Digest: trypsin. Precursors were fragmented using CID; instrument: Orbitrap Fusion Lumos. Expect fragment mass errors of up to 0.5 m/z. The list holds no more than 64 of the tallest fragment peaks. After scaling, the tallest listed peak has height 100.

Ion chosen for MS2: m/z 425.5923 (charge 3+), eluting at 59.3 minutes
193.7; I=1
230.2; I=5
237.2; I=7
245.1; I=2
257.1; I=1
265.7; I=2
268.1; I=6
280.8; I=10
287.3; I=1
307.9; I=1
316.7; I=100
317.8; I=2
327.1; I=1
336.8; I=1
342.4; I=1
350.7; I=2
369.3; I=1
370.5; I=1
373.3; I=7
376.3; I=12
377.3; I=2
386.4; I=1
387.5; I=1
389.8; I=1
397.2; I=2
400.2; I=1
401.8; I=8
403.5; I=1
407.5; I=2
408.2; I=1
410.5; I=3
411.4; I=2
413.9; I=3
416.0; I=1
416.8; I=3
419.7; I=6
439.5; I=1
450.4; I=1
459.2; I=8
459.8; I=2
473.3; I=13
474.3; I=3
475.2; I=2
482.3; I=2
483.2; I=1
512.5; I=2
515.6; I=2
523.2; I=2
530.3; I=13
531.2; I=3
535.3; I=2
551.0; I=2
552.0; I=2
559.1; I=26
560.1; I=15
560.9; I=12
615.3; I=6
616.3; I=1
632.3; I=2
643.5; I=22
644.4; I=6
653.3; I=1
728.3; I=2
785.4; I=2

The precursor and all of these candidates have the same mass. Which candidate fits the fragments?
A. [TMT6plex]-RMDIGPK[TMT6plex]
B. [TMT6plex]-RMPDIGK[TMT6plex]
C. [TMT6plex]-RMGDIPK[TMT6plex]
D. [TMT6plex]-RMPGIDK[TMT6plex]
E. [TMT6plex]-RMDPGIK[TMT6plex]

Final answer: A, [TMT6plex]-RMDIGPK[TMT6plex].

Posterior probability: 99%
Fragment assignments: 316.7 (b3++), 643.5 (y4), 530.3 (y3), 473.3 (y2), 376.3 (y1), 401.8 (b5++), 237.2 (y2++), 373.3 (b4++), 419.7 (p-H2O+++), 644.4 (y4 13C), 615.3 (b3-NH3), 531.2 (y3 13C), 474.3 (y2 13C), 377.3 (y1 13C), 265.7 (y3++), 616.3 (b3-NH3 13C)